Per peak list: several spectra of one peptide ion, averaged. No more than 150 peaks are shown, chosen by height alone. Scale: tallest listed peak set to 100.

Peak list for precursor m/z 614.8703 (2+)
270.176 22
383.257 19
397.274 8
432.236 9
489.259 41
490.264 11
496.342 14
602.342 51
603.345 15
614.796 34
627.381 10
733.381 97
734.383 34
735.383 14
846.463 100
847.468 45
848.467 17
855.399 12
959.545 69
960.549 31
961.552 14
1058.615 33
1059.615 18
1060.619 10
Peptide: AVVLLMLGGVEK (0.99)
Chemical formula: C56H101N13O15S; Backbone bonds with an ion: 7 of 11
Fragment annotation: 270.18 is b3; 383.26 is b4; 432.24 is y4; 489.26 is y5; 490.26 is y5 13C; 496.34 is b5; 602.34 is y6; 603.35 is y6 13C; 627.38 is b6; 733.38 is y7; 734.38 is y7 13C; 735.38 is y7 13C2; 846.46 is y8; 847.47 is y8 13C; 848.47 is y8 13C2; 959.55 is y9; 960.55 is y9 13C; 961.55 is y9 13C2; 1058.62 is y10; 1059.62 is y10 13C; 1060.62 is y10 13C2

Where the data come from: The sample material stems from Zea mays. Which fragmentation method? CID.